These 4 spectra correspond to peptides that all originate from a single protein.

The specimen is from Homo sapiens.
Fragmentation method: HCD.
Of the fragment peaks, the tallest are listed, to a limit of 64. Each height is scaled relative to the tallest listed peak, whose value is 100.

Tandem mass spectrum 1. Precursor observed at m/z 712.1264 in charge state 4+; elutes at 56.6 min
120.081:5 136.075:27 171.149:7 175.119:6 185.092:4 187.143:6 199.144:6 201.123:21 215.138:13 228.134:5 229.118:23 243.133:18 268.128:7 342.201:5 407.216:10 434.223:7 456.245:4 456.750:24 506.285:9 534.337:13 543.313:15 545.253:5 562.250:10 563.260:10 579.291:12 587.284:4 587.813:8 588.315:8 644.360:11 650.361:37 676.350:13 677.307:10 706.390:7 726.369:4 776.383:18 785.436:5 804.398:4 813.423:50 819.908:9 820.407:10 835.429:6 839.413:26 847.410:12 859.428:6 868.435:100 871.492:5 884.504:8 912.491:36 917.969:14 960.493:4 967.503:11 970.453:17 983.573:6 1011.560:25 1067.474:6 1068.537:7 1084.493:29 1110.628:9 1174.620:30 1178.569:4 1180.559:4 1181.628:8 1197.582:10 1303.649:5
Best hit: RLPPGEYVVVPSTFEPNKEGDFVLR
Posterior probability: 99%
Next best: none
Peak annotations: 120.081 imm(F), 136.075 imm(Y), 171.149 int. VV-CO, 175.119 y1, 185.092 int. PS, 199.144 int. VV, 407.216 b7²⁺, 456.750 b8²⁺, 506.285 b9²⁺, 534.337 y4, 562.250 int. PSTFE, 579.291 y15³⁺, 587.813 y10²⁺, 588.315 y10²⁺ 13C, 650.361 b6, 706.390 y6, 813.423 b7, 819.908 y14²⁺, 820.407 b22³⁺, 835.429 y7, 868.435 y15²⁺, 912.491 b8, 917.969 y16²⁺, 967.503 y17²⁺, 1011.560 b9, 1110.628 b10, 1174.620 y10, 1303.649 y11

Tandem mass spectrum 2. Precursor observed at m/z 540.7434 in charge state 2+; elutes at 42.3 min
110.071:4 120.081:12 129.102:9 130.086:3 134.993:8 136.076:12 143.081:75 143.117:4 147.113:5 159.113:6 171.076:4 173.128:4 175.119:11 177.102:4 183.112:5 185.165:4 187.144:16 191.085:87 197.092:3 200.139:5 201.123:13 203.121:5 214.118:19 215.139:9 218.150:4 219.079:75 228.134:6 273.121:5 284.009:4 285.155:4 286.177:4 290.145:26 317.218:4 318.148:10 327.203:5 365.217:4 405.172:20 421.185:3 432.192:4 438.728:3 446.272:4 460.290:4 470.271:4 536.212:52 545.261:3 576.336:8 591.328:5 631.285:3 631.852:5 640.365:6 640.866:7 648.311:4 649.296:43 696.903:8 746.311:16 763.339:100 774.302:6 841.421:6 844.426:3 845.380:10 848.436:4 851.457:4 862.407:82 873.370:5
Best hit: SMVNLMDRD
Posterior probability: 99%
Next best: none
Peak annotations: 191.085 a2, 200.139 int. NL-CO, 214.118 int. VN, 219.079 b2, 228.134 int. NL, 273.121 y2-NH3, 290.145 y2, 318.148 b3, 327.203 int. VNL, 405.172 y3, 432.192 b4, 536.212 y4, 631.285 y5-H2O, 649.296 y5, 746.311 y6-NH3, 763.339 y6, 845.380 y7-NH3, 862.407 y7

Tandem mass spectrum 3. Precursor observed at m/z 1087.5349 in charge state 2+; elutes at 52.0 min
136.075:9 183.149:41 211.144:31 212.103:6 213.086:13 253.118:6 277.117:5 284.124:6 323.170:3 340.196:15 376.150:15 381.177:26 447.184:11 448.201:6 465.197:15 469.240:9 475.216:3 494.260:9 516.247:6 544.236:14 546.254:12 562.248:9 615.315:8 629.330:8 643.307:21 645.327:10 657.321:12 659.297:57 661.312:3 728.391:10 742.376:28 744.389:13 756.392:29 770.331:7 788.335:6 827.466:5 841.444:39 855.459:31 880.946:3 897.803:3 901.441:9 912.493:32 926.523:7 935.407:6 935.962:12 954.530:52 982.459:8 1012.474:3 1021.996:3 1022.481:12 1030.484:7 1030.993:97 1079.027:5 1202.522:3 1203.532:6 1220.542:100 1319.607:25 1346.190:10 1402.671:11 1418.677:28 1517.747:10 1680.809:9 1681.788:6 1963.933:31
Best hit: LPPGEYVVVPSTFEPNKEGD
Posterior probability: 99%
Next best: none
Peak annotations: 136.075 imm(Y), 183.149 a2, 211.144 b2, 212.103 int. PN, 277.117 int. FE, 284.124 int. PGE, 340.196 int. PNK, 381.177 int. PPGE, 447.184 int. PGEY, 448.201 y4, 465.197 int. STFE, 469.240 int. EPNK, 475.216 int. TFEP, 494.260 b5, 544.236 y5-H2O, 546.254 int. PGEYV, 562.248 y5, 629.330 a6, 643.307 int. PPGEYV, 645.327 int. PGEYVV, 657.321 b6, 659.297 y6, 756.392 b7, 770.331 y7-H2O, 788.335 y7, 827.466 a8, 855.459 b8, 935.407 y8, 954.530 b9, 982.459 y18²⁺, 1021.996 y19-H2O²⁺, 1022.481 y19-NH3²⁺, 1030.993 y19²⁺, 1079.027 precursor-NH3²⁺, 1202.522 y11-H2O, 1220.542 y11, 1319.607 y12, 1418.677 y13, 1517.747 y14, 1680.809 y15, 1963.933 y18

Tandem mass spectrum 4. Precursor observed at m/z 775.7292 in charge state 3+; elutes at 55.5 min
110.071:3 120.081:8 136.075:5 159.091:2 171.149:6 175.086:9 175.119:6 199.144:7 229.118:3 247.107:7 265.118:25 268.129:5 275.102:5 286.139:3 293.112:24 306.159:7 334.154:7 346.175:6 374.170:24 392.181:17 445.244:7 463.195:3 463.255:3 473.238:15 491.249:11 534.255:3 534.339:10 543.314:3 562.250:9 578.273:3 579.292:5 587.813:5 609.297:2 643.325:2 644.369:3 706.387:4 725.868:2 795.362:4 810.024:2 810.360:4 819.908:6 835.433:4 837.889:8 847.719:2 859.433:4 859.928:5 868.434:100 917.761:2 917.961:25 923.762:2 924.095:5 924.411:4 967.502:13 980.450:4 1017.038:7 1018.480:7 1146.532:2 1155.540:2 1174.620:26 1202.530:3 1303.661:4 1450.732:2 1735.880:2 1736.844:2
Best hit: EYVVVPSTFEPNKEGDFVLR
Posterior probability: 99%
Next best: none
Peak annotations: 120.081 imm(F), 136.075 imm(Y), 171.149 int. VV-CO, 175.119 y1, 199.144 int. VV, 265.118 a2, 268.129 int. PST-H2O, 275.102 b2-H2O, 286.139 int. PST, 293.112 b2, 374.170 b3-H2O, 392.181 b3, 463.255 a4, 473.238 b4-H2O, 491.249 b4, 534.339 y4, 562.250 int. PSTFE, 587.813 y10²⁺, 643.325 y11-H2O²⁺, 706.387 y6, 725.868 y12²⁺, 819.908 y14²⁺, 835.433 y7, 859.433 y15-H2O²⁺, 859.928 y15-NH3²⁺, 868.434 y15²⁺, 917.961 y16²⁺, 967.502 y17²⁺, 1017.038 y18²⁺, 1174.620 y10, 1303.661 y11, 1450.732 y12

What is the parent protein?
Calpain-1 catalytic subunit (CAPN1, P07384).

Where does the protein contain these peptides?
RLPPGEYVVVPSTFEPNKEGDFVLR (488-512), LPPGEYVVVPSTFEPNKEGD (489-508), EYVVVPSTFEPNKEGDFVLR (493-512), SMVNLMDRD (592-600).

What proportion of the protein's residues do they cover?
Together they cover 34 out of 714 residues (5%).